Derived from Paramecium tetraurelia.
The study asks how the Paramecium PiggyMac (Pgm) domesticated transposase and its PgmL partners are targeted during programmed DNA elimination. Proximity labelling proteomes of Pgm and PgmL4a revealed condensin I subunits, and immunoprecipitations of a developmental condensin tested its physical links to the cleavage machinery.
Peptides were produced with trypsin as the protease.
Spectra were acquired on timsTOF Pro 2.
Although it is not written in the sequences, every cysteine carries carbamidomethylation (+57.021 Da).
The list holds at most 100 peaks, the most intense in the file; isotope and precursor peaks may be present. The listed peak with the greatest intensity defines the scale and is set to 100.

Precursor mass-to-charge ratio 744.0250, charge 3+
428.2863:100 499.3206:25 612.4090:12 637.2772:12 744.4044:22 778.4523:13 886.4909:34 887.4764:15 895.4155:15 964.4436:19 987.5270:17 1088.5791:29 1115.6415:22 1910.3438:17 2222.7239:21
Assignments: 428.2863 -> y4+, 499.3206 -> y5+, 612.4090 -> y6+, 886.4909 -> y8+, 895.4155 -> b9+, 964.4436 -> b10-H2O+, 987.5270 -> y9+, 1088.5791 -> y10+
Proposed sequence: ADSHIVSNASCTTNCLAPLAK
Match confidence: 90%
PTMs: only the fixed ones
Elemental formula: C91H152N28O33S2
Theoretical neutral mass: 2229.0518 Da
Error: +0.6 ppm
Intensity explained: 67%
Bonds covered: 7 of 20
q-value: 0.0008
From protein: Glyceraldehyde-3-phosphate dehydrogenase (GSPATT00013616001, A0D552)
Protein positions: 168-188
Organism: Paramecium tetraurelia
Residues whose order the peaks leave open: A1-A9, S10-C11, N14-C15, P18-K21